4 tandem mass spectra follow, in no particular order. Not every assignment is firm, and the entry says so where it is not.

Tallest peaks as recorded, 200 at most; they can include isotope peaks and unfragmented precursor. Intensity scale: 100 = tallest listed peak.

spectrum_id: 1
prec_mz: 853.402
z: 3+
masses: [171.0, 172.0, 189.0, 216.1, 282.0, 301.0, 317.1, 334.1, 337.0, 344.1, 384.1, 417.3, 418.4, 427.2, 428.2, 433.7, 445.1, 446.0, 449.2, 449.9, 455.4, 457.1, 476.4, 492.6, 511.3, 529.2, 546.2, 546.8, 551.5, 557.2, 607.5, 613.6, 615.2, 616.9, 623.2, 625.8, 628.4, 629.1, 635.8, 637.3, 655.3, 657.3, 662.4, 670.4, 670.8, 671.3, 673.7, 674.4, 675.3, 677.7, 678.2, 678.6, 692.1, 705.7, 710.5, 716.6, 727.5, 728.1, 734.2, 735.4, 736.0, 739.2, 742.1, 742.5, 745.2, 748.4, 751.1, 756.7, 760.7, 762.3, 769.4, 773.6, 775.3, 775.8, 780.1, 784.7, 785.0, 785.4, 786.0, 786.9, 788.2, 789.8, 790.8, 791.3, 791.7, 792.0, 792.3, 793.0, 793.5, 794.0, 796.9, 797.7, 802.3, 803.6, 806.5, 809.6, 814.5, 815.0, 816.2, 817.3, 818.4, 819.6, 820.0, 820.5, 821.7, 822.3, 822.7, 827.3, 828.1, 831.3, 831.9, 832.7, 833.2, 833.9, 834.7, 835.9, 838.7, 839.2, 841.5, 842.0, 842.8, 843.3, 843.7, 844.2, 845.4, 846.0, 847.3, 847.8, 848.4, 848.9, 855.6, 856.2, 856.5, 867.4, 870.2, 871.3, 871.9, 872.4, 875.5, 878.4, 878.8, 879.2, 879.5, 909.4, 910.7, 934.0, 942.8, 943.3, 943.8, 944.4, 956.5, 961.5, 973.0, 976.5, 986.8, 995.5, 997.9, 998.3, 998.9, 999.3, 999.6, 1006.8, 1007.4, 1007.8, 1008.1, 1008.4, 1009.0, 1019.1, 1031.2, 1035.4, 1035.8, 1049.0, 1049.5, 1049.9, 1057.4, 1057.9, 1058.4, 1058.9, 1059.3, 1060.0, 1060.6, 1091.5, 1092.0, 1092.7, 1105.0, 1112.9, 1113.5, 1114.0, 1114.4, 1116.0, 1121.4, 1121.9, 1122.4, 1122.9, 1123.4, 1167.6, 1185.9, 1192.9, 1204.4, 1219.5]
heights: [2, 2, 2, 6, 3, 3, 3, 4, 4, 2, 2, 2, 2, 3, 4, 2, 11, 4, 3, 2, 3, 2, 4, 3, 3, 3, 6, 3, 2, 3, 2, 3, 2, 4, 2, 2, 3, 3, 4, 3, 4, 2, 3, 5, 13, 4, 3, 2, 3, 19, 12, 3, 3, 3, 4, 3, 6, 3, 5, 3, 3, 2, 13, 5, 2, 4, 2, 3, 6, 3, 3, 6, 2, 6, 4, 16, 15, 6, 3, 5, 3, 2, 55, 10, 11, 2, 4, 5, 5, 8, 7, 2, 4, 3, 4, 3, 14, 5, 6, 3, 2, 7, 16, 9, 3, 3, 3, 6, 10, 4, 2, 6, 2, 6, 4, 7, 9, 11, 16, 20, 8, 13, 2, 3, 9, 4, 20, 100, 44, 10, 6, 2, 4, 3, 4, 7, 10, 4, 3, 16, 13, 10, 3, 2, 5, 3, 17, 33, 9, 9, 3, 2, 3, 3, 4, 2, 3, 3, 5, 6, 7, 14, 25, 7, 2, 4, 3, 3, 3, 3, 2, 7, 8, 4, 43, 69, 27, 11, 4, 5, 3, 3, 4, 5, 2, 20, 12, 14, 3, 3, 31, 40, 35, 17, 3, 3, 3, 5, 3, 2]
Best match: TSKQTQEATNDQNRGTE[+14.0157]THGQGR, long shot, 25%; TSKQTQEATND[+14.0157]QNRGTETHGQGR, long shot, 25%; TSKQTQEATNDQNR[+14.0157]GTETHGQGR, long shot, 20%; TSKQTQE[+14.0157]ATNDQNRGTETHGQGR, long shot, 5%
The fragments leave the site open.
Peaks accounted for (top candidate):
| m/z | ion |
|---|---|
| 655.3 | y6 |
| 956.5 | y9 |
| 677.7 | y12(2+) |
| 843.3 | y15(2+) |
| 878.4 | y16(2+) |
| 943.3 | y17(2+) |
| 1007.4 | y18(2+) |
| 1057.9 | y19(2+) |
| 1121.9 | y20(2+) |
| 790.8 | y21(3+) |
| 820.0 | y22(3+) |
| 445.1 | b4 |
| 871.9 | b16-H2O(2+) |
| 847.8 | prec-H2O(3+) |
| 446.0 | b4 isotope |

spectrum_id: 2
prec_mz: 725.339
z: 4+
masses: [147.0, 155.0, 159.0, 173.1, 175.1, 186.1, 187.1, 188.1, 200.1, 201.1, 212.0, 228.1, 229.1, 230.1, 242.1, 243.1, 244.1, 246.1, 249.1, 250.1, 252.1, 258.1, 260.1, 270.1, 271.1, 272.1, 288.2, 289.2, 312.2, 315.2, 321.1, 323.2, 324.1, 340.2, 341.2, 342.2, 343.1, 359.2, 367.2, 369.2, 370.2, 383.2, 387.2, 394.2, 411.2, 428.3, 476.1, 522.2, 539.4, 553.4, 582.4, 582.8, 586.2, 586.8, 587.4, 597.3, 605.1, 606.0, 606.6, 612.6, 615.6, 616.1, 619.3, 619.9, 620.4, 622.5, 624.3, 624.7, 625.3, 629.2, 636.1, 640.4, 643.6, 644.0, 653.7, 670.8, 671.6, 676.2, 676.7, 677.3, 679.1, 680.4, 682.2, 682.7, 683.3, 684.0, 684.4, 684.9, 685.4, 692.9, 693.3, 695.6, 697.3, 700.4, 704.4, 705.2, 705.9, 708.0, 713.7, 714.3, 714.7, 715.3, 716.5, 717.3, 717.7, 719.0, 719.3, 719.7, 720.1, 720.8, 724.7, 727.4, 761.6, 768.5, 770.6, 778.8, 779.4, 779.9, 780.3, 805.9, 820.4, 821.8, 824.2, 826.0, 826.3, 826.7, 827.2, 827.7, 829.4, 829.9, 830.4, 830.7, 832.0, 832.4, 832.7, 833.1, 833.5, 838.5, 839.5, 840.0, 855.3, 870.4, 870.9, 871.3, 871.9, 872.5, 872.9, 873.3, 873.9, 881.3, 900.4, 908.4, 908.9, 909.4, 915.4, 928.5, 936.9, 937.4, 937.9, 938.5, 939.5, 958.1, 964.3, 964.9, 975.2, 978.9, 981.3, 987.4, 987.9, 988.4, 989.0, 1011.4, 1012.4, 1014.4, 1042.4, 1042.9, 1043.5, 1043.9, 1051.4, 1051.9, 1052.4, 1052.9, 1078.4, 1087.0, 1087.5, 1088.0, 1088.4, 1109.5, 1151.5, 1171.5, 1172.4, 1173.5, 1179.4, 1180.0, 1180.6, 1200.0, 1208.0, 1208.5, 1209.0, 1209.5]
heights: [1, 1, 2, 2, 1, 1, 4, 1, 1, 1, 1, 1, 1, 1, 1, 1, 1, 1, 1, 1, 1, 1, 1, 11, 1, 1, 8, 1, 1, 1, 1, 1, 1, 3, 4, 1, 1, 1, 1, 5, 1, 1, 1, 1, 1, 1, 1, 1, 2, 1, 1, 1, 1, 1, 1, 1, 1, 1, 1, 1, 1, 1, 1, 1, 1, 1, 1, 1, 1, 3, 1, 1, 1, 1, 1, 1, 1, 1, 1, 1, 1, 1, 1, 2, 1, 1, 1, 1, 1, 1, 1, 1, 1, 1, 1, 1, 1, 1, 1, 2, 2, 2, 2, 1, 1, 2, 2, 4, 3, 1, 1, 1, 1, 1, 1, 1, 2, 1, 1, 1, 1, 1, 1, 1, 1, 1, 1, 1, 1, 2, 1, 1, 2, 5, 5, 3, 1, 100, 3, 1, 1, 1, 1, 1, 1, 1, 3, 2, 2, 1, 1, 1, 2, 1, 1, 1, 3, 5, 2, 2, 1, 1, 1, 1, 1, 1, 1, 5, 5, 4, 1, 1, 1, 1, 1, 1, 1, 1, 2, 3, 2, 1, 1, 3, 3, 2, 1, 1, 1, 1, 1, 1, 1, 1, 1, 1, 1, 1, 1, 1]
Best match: GETVPGGQAQTGASTESGRQEWSSTHPR, near certain, 99%
Peaks accounted for:
| m/z | ion |
|---|---|
| 714.3 | y12(2+) |
| 872.9 | y15(2+) |
| 936.9 | y17(2+) |
| 987.4 | y18(2+) |
| 1051.4 | y19(2+) |
| 1087.0 | y20(2+) |
| 838.5 | y24(3+) |
| 187.1 | b2 |
| 288.2 | b3 |
| 270.1 | b3-H2O |
| 369.2 | b4-H2O |
| 370.2 | b4-H2O isotope |

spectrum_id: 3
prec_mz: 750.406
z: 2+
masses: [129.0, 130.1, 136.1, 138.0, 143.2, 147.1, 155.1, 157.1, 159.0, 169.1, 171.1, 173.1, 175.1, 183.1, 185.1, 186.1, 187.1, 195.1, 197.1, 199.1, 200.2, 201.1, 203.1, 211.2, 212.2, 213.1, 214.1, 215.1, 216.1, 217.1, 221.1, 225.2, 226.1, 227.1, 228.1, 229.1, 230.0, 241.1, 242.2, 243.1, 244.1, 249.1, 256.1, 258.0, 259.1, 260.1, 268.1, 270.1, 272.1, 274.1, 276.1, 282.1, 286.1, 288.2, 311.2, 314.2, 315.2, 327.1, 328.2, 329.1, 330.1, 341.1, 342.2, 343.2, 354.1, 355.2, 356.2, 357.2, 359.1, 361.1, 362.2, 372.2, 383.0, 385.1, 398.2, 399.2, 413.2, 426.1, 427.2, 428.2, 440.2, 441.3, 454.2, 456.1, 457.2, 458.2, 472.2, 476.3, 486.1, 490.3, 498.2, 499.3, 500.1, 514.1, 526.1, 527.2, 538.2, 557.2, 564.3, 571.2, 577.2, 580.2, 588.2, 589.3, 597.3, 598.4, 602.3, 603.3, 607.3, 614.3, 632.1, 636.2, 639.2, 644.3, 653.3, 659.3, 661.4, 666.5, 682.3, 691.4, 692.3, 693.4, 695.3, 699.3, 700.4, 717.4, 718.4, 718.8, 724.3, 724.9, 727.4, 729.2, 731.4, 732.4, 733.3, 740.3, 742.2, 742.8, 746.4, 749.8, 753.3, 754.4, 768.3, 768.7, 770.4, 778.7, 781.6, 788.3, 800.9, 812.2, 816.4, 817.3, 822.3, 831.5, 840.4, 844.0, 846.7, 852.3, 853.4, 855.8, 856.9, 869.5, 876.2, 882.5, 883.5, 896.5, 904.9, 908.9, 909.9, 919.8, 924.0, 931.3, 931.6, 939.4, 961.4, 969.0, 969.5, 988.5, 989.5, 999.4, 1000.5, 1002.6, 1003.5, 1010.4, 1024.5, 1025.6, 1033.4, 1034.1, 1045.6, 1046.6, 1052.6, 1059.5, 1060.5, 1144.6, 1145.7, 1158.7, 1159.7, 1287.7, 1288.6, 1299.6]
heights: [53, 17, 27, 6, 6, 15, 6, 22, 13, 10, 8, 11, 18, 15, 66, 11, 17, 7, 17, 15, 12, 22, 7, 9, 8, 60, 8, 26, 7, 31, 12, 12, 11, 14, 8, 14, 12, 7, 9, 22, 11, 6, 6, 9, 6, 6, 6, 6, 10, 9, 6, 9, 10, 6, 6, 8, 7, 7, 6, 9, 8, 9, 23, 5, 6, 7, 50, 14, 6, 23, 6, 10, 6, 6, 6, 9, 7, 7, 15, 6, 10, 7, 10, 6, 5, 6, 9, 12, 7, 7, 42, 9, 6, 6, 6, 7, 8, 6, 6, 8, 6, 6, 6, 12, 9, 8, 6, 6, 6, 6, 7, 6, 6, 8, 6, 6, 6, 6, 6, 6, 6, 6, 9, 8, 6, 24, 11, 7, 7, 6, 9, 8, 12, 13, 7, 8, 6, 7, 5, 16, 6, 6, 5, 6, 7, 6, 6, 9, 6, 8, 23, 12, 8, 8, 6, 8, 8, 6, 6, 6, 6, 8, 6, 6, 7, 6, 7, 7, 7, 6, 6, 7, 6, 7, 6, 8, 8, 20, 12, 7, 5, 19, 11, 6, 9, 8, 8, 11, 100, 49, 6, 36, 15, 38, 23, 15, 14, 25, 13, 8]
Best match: unidentified

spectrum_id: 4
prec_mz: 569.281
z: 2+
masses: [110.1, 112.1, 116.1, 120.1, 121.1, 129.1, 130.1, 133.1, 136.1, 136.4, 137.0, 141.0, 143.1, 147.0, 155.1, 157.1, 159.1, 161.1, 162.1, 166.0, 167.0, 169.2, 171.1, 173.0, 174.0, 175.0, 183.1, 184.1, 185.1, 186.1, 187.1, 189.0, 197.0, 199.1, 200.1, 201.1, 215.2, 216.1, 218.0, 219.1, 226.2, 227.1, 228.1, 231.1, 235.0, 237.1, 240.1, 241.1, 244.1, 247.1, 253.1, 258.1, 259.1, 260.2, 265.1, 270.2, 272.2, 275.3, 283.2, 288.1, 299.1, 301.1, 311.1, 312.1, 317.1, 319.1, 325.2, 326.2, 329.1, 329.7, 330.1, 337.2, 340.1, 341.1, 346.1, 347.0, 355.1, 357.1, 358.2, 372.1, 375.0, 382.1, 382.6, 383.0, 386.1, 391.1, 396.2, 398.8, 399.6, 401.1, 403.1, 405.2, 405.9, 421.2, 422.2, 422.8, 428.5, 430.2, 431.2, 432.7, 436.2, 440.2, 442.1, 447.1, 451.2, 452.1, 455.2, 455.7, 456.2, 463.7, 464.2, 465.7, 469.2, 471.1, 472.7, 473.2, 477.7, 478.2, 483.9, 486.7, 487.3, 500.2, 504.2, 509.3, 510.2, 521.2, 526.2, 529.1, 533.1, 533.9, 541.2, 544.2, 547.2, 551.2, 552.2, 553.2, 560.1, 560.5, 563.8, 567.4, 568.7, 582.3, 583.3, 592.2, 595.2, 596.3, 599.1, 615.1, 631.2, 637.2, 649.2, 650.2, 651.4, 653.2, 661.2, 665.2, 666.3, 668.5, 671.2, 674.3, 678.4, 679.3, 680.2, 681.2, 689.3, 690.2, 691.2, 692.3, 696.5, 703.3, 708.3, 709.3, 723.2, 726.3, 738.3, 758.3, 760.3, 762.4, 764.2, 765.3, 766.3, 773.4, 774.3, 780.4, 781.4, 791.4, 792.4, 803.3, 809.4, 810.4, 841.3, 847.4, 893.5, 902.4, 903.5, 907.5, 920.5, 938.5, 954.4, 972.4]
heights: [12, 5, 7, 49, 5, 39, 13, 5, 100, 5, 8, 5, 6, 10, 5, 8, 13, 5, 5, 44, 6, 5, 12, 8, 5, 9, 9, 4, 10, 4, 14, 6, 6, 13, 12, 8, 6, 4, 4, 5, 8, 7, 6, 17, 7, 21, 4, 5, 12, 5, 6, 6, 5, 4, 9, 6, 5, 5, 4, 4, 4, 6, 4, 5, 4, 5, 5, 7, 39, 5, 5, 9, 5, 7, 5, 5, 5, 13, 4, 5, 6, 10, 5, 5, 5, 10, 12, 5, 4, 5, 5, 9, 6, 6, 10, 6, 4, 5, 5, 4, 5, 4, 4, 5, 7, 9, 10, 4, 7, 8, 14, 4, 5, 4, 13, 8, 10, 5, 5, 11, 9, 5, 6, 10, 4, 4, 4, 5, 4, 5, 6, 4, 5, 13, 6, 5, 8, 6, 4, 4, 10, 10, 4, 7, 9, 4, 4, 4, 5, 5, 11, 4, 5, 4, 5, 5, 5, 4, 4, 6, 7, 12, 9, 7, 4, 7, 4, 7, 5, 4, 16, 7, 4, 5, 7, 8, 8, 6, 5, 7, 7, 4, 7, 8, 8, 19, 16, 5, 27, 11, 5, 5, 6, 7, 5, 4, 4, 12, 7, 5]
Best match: AKHDE[+14.0157]LTYF, likely, 80%; AKHD[+14.0157]ELTYF, long shot, 5%
The fragments leave the site open.
Peaks accounted for (top candidate):
| m/z | ion |
|---|---|
| 166.0 | y1 |
| 329.1 | y2 |
| 430.2 | y3 |
| 938.5 | y7 |
| 200.1 | b2 |
| 337.2 | b3 |
| 452.1 | b4 |
| 595.2 | b5 |
| 708.3 | b6 |
| 809.4 | b7 |
| 972.4 | b8 |
| 183.1 | b2-NH3 |
| 791.4 | b7-H2O |
| 954.4 | b8-H2O |
| 781.4 | a7 |
| 110.1 | immonium H |
| 120.1 | immonium F |
| 136.1 | immonium Y |
| 596.3 | b5 isotope |
| 709.3 | b6 isotope |
| 810.4 | b7 isotope |

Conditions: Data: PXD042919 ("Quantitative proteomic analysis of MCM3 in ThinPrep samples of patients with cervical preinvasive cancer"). The sample was obtained from Homo sapiens. Pilot clinical proteomics study testing whether proteins measured in residual ThinPrep cervical cytology samples (notably MCM3 and EVPL) can discriminate women with no lesion (NILM), ASC-US and low-grade lesion or worse (≥LSIL). These runs are the label-free DDA shotgun analyses of individual patient ThinPrep samples, measured in monthly batches on two Orbitrap instruments; targeted PRM was used for quantification. Protease for the digest: trypsin. Low-resolution MS/MS; allow 0.5 m/z on fragment masses.